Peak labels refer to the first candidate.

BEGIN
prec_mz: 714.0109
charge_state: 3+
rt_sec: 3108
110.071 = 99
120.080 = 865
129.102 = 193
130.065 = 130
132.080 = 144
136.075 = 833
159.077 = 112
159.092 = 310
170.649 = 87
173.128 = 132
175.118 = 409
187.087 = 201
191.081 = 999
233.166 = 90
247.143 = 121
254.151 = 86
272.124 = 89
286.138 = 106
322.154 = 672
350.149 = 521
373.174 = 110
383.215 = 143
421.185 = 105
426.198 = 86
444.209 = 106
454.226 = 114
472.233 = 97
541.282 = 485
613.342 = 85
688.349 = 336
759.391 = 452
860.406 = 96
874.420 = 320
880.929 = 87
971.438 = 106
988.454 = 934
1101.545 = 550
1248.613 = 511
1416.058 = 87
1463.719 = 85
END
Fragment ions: 110.07 is Imm-H | 120.08 is Imm-F | 136.08 is Imm-Y | 159.08 is int AS | 159.09 is Imm-W | 175.12 is y1 | 247.14 is int VF | 272.12 is int GDV | 286.14 is int LGD | 322.15 is a2 | 350.15 is b2 | 383.22 is y3 | 421.19 is b3 | 541.28 is y5 | 688.35 is y6 | 759.39 is y7 | 874.42 is y8 | 971.44 is y9-NH3 | 988.45 is y9 | 1101.55 is y10 | 1248.61 is y11
Top candidate: YWASLGDVFINDAFGTAHR, 0.99
Molecular formula: C99H138N26O28
Calculated monoisotopic mass: 2139.0174 Da
Error: -3.0 ppm
Cleavages seen: 11 of 18
Precursor neutral mass: 2139.011 Da

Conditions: Cleavage enzyme: trypsin. The mass spectrometer used was Orbitrap Exploris 480, with HCD as the fragmentation method.